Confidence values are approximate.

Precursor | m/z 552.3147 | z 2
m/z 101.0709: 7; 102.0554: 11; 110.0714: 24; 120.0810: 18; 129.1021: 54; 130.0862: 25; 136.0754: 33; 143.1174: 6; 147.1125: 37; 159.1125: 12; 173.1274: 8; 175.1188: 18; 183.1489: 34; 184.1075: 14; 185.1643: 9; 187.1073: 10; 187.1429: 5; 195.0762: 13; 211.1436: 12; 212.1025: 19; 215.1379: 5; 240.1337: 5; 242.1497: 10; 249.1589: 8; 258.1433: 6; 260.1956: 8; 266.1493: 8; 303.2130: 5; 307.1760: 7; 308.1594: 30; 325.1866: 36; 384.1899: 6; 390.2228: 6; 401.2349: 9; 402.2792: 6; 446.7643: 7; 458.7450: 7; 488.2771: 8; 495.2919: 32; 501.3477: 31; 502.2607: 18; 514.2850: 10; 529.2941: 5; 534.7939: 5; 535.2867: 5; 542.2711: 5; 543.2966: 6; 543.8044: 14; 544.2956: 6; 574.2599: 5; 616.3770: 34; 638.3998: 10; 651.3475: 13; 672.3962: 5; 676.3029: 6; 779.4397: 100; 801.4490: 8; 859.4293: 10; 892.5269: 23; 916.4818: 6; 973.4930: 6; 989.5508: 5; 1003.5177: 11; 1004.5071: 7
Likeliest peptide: NPIYDVVRK [secure]
Calculated mass: 1102.6135 Da; Share of listed intensity explained: 61%; Backbone bonds with an ion: 8 of 8; Organism: Homo sapiens; Order not fixed by the main ion series: none
What each peak is: [(779.4397, "y6"), (129.1021, "y1-H2O"), (147.1125, "y1"), (325.1866, "b3"), (183.1489, "internal PI-CO"), (616.3770, "y5"), (136.0754, "imm(Y)"), (495.2919, "y8^2+"), (501.3477, "y4"), (308.1594, "b3-NH3"), (130.0862, "y1-NH3"), (892.5269, "y7"), (212.1025, "b2"), (184.1075, "a2"), (543.8044, "prec-NH3^2+"), (195.0762, "b2-NH3"), (211.1436, "internal PI"), (307.1760, "b3-H2O"), (446.7643, "y7^2+"), (390.2228, "y6^2+"), (402.2792, "y3"), (303.2130, "y2")]

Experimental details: Biological source: Homo sapiens. Sample conditions: material: ejaculated spermatozoa. Digested with trypsin. Peptides were fragmented with HCD.